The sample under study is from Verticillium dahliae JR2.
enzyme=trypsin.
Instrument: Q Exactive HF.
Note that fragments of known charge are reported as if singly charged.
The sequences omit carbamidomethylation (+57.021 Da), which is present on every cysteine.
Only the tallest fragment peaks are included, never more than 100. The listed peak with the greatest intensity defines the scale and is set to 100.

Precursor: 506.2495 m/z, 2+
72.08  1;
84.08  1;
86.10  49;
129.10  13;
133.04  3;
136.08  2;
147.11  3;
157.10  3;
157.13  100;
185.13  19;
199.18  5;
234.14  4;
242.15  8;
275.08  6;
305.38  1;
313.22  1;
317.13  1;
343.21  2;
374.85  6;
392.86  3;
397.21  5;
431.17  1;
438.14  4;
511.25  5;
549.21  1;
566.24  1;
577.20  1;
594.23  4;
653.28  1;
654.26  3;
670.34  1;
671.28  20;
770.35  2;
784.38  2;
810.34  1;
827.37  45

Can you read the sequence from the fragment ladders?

With m/z 506.2495 and charge 2+, the precursor has a neutral mass of 1010.484 Da.

y series, C-terminal residue first, counted from water plus a proton (19.018):
y1 147.11: +128.09 = K
y2 234.14: +87.03 = S
y3 397.21: +163.07 = Y
y4 511.25: +114.04 = N
y5 671.28: +160.03 = C(+57.02)
y6 770.35: +99.07 = V
y7 827.37: +57.02 = G
The gap from the last y ion to the whole peptide (MH+) is 184.12, which corresponds to perhaps A + L/I (order unknown)

The b series goes from the N-terminus, and its starting value is a proton (1.007):
b2 185.13: +184.12 = perhaps A + L/I (order unknown)
b3 242.15: +57.02 = G

That gives (184.12 Da)GVCNYSK; these steps do not settle the rest.

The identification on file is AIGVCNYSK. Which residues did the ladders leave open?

- AI: calculated 184.121, observed 184.12
The whole peptide comes to 1010.486 Da, against 1010.484 measured.

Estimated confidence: 99%
Matched peaks: 72.08 V immonium, 84.08 K-NH3 immonium, 86.10 L/I immonium, 129.10 y1-H2O, 133.04 C(cam) immonium, 136.08 Y immonium, 147.11 y1, 157.10 internal GV, 157.13 a2, 185.13 b2, 234.14 y2, 242.15 b3, 275.08 internal CN, 317.13 internal GVC, 397.21 y3, 431.17 internal GVCN, 438.14 internal CNY, 511.25 y4, 653.28 y5-H2O, 654.26 y5-NH3, 671.28 y5, 770.35 y6, 810.34 y7-NH3, 827.37 y7